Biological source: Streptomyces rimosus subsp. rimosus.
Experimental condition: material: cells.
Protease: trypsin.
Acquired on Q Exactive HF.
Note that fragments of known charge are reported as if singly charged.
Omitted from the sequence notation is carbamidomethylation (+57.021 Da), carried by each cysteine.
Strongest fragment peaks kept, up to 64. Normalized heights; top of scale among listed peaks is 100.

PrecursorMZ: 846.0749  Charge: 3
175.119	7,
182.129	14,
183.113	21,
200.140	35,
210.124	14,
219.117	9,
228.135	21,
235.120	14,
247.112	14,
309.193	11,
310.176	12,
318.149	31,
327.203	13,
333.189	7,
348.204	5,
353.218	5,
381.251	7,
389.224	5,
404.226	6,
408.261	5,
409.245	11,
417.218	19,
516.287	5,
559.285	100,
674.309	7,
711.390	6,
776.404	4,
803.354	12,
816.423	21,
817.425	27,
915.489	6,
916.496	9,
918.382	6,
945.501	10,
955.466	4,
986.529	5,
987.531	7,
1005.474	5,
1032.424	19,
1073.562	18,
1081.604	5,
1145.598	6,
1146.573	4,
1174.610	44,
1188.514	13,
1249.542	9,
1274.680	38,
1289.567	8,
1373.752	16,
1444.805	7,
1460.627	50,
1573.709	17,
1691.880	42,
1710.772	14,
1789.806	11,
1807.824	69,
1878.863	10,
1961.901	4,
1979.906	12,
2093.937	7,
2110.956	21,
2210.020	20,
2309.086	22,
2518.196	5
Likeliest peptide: QVVVMTAPHIGNTGVNDEDPESAR, 0.99
Modifications: none; Monoisotopic mass: 2535.2024 Da; Precursor mass error: +0.2 ppm; Bonds covered: 18 of 23; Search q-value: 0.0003; Source protein: Carbamoyl phosphate synthase small chain (carA3, A0ABY3ZBT9); Taxon: Streptomyces rimosus; Precursor neutral mass: 2535.203 Da
Ion assignments:
m/z 559.285: y5
m/z 1807.824: y17
m/z 1460.627: y14
m/z 200.140: a2
m/z 2309.086: y22
m/z 228.135: b2
m/z 2110.956: y20
m/z 2210.020: y21
m/z 1032.424: y9
m/z 1573.709: y15
m/z 1710.772: y16
m/z 235.120: int PH
m/z 210.124: b2-H2O
m/z 1188.514: y11
m/z 327.203: b3
m/z 803.354: y7
m/z 310.176: b3-NH3
m/z 1979.906: y19
m/z 309.193: b3-H2O
m/z 1789.806: y17-H2O
m/z 409.245: b4-NH3
m/z 945.501: b9-H2O
m/z 1878.863: y18
m/z 1289.567: y12
m/z 175.119: y1
m/z 674.309: y6
m/z 2093.937: y20-NH3
m/z 333.189: y3
m/z 711.390: b7-H2O
m/z 918.382: y8
m/z 408.261: b4-H2O
m/z 348.204: int PHI
m/z 1961.901: y19-H2O